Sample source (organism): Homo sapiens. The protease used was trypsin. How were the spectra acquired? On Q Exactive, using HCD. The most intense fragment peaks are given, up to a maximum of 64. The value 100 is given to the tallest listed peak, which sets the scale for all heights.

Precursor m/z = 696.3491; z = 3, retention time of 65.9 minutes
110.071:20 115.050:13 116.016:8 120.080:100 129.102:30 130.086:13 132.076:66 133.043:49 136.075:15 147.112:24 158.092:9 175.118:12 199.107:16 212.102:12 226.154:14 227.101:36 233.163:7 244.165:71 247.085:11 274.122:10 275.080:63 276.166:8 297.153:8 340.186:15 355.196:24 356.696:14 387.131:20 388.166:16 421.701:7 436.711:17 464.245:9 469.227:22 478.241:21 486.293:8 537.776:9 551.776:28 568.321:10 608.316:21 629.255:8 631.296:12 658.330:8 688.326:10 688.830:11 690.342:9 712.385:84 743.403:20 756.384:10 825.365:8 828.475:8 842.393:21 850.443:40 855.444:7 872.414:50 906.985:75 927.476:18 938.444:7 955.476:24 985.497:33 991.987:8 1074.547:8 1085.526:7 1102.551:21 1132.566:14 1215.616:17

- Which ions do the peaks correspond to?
  120.080: immonium F; 129.102: y1-H2O; 130.086: y1-NH3; 133.043: immonium C(cam); 147.112: y1; 199.107: internal-PE-CO; 212.102: internal-PN; 226.154: y2-H2O; 227.101: internal-PE; 244.165: y2; 247.085: a2; 274.122: internal-C[Carbamidomethyl]L; 275.080: b2; 340.186: internal-PEI; 355.196: y3-H2O; 356.696: y6²⁺; 387.131: internal-C[Carbamidomethyl]PE; 388.166: b3; 421.701: b7²⁺; 436.711: y7²⁺; 469.227: internal-PEIE; 478.241: b8²⁺; 486.293: y4; 551.776: b9²⁺; 608.316: b10²⁺; 631.296: b5; 688.326: b11²⁺; 688.830: b11²⁺ isotope; 690.342: parent-H2O³⁺; 712.385: y6; 825.365: b7-NH3; 842.393: b7; 850.443: y14²⁺; 872.414: y7; 906.985: y15²⁺; 927.476: a8; 938.444: b8-NH3; 955.476: b8; 985.497: y8; 1074.547: a9; 1085.526: b9-NH3; 1102.551: b9; 1132.566: y9; 1215.616: b10

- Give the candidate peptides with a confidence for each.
  NC[Carbamidomethyl]LSRPNIFLC[Carbamidomethyl]PEIEPK
Probability correct: 99%

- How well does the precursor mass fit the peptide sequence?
  Computed m/z 696.3519, giving -4.1 ppm error.

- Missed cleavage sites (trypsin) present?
  Missed cleavages: none.

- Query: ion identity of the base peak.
  m/z: 120.080 | Ion: immonium F | Description: the immonium ion of phenylalanine